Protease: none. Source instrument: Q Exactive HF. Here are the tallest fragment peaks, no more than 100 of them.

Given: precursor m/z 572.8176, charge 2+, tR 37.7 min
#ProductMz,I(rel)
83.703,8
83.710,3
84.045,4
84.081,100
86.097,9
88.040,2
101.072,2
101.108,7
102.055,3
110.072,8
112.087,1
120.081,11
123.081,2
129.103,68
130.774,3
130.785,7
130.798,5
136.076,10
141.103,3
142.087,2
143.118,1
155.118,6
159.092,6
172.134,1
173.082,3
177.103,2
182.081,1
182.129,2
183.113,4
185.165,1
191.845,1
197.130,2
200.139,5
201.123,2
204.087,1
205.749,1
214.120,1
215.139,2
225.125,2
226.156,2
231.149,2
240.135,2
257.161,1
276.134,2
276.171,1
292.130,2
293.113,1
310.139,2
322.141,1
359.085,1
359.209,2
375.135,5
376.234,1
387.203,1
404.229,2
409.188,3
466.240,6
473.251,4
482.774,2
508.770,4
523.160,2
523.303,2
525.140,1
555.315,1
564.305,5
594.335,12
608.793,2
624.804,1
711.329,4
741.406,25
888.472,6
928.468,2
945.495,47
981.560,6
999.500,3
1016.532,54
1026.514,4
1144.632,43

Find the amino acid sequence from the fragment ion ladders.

The precursor is at m/z 572.8176, its charge is 2+, and its neutral mass is 1143.621 Da.

y ladder, read from the C-terminal end, beginning with water plus a proton (19.018):
y1 182.081: +163.063 = Y
y2 310.139: +128.058 = Q
y3 466.240: +156.101 = R
y4 594.335: +128.095 = K
y5 741.406: +147.071 = F
y6 888.472: +147.066 = F
y7 945.495: +57.023 = G
y8 1016.532: +71.037 = A
MH+ - last y ion: 128.10 = K

The b ions, taken from the N-terminus, build up from a proton (1.007):
b2 200.139: +199.132 = a gap consistent with A + K
b3 257.161: +57.022 = G
b4 404.229: +147.068 = F

The peptide comes out as KAGFFKRQY, calculated mass 1143.619 Da.

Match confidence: very strong, 99%
Assigned peaks: {"182.081": "y1", "310.139": "y2", "466.240": "y3", "594.335": "y4", "741.406": "y5", "888.472": "y6", "945.495": "y7", "473.251": "y7 2+", "1016.532": "y8", "508.770": "y8 2+", "200.139": "b2", "257.161": "b3", "404.229": "b4", "292.130": "y2-H2O", "293.113": "y2-NH3", "928.468": "y7-NH3", "999.500": "y8-NH3", "182.129": "b2-H2O", "183.113": "b2-NH3", "240.135": "b3-NH3", "387.203": "b4-NH3", "101.108": "a1", "376.234": "a4", "564.305": "parent-NH3 2+", "1144.632": "parent", "276.134": "internal AGF", "84.045": "imm. Q-NH3", "84.081": "imm. K-NH3", "101.072": "imm. Q", "112.087": "imm. R-NH3", "120.081": "imm. F", "136.076": "imm. Y"}